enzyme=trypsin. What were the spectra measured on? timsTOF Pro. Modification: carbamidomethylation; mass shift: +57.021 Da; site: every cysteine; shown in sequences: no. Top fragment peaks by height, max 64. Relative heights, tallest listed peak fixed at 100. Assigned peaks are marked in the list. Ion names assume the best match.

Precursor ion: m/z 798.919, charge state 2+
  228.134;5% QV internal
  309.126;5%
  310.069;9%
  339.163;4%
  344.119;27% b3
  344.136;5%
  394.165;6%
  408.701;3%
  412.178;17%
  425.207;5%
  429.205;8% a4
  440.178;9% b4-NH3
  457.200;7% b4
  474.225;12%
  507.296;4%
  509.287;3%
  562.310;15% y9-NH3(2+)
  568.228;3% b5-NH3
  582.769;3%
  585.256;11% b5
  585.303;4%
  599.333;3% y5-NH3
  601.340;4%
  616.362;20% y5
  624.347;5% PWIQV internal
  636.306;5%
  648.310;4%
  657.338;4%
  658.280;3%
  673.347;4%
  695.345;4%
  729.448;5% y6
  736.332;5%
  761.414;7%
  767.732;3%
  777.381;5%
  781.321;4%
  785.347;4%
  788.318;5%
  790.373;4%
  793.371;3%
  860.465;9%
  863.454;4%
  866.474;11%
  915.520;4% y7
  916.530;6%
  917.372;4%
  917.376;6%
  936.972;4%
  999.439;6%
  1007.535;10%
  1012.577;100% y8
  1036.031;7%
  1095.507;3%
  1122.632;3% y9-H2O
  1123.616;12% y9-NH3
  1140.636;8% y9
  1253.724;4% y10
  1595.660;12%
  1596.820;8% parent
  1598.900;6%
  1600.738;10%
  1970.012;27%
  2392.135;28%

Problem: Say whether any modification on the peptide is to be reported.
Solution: No, none to report.

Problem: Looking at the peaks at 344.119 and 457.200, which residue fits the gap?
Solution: The spacing comes out at 113.081. That corresponds to leucine or isoleucine (L/I), residue mass 113.084.

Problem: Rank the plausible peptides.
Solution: NNDIQPWIQVELK
Posterior probability: 99%

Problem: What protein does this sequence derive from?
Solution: ferroxidase (LOC113108424, A0A6P6Q2S3, Carassius auratus), residues 2005 to 2017 (not unique: other genes encoding it, 2).

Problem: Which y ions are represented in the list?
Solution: y5, y6, y7, y8, y9 and y10.

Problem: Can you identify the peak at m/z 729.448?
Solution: Peak at m/z 729.448, assigned y6: the last 6 residues (IQVELK), charge 1+.